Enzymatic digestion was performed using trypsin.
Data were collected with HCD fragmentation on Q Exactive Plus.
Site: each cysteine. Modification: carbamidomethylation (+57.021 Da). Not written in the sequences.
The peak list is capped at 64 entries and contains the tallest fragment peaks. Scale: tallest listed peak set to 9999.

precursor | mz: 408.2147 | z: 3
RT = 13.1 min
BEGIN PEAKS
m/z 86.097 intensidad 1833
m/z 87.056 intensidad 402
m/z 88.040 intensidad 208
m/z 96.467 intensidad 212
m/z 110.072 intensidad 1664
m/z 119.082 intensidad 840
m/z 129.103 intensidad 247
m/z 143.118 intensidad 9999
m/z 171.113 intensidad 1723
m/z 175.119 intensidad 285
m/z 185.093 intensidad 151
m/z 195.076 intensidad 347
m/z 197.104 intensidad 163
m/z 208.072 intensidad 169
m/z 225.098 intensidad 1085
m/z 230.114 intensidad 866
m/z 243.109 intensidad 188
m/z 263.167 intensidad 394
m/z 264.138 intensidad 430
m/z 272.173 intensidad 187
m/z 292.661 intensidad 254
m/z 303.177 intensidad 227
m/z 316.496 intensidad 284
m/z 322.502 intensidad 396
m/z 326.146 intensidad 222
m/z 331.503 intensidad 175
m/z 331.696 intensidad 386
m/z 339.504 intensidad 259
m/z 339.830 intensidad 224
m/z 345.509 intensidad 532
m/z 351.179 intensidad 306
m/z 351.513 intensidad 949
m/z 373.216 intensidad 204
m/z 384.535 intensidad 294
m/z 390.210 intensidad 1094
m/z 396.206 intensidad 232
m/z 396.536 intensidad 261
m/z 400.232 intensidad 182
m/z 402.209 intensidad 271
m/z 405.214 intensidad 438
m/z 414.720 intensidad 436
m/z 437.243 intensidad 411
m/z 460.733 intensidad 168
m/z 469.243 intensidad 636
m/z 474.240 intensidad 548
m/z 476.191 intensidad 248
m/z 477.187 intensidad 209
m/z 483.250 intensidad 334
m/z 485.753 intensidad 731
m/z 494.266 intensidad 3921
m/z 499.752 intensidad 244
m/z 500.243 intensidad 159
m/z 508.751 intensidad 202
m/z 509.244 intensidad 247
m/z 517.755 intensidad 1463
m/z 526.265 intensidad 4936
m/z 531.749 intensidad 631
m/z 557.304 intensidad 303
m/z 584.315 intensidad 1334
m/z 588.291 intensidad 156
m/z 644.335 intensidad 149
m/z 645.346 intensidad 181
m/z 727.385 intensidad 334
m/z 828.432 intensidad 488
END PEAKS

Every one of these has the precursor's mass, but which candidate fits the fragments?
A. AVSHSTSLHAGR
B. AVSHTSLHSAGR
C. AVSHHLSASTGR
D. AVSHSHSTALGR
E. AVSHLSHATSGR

AVSHTSLHSAGR, choice B. Tally of matched b and y ions: 7 for A, 10 for B, 7 for C, 5 for D and 6 for E.

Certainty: confident
Peak identities: 175.12 = y1, 303.18 = y3, 390.21 = y4, 264.14 = y5^2, 727.39 = y7, 828.43 = y8, 414.72 = y8^2, 483.25 = y9^2, 322.50 = y9^3, 351.51 = y10^3, 384.54 = y11^3, 171.11 = b2, 460.73 = b9^2, 474.24 = y9-H2O^2, 517.76 = y10-H2O^2, 143.12 = a2, 402.21 = precursor-H2O^3, 197.10 = int. SH-CO, 225.10 = int. SH, 326.15 = int. SHT, 86.10 = imm(L/I), 110.07 = imm(H)